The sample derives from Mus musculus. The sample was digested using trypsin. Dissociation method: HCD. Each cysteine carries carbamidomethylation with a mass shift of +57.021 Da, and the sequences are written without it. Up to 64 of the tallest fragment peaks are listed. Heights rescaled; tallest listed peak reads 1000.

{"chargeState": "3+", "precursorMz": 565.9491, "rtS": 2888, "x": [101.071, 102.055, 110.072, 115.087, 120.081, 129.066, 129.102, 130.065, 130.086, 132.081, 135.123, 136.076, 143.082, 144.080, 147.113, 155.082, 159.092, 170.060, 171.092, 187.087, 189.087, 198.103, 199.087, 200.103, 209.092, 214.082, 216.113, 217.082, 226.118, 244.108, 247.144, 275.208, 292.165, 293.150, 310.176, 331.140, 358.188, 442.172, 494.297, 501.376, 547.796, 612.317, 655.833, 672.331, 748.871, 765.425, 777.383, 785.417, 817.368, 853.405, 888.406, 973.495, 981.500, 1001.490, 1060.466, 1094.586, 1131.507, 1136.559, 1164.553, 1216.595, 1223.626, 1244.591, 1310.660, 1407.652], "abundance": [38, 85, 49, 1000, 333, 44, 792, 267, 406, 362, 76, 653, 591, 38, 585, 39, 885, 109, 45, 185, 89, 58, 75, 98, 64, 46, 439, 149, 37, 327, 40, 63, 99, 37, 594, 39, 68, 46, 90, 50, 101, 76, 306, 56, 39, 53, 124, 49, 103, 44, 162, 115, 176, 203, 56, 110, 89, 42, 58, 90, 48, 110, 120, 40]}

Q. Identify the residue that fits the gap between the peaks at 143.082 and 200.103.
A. Observed difference: 57.021. Matching residue: glycine (G). Residue mass: 57.021.

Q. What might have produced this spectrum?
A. AAGWSELSERDAIYK [0.99]

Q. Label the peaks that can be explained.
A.
- internal AG-CO, 101.071
- imm. E, 102.055
- a2+, 115.087
- internal AG, 129.066
- y1-H2O+, 129.102
- y1-NH3+, 130.086
- imm. Y, 136.076
- b2+, 143.082
- y1+, 147.113
- imm. W, 159.092
- internal SE-CO, 189.087
- b3+, 200.103
- internal GW-CO, 216.113
- internal SE, 217.082
- internal GW, 244.108
- y2-H2O+, 292.165
- y2-NH3+, 293.150
- y2+, 310.176
- internal GWS, 331.140
- y4+, 494.297
- y9++, 547.796
- y10++, 612.317
- y11++, 655.833
- y12++, 748.871
- y6+, 765.425
- y13++, 777.383
- y8+, 981.500
- y9+, 1094.586
- y10+, 1223.626
- y11+, 1310.660

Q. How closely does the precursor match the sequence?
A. The m/z should be 565.9494 in theory, so the error is -0.5 ppm.

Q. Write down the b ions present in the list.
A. b2 and b3.

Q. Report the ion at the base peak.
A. The identity of the m/z 115.087 peak is a2+: the first 2 residues (AA), charge 1+, minus CO.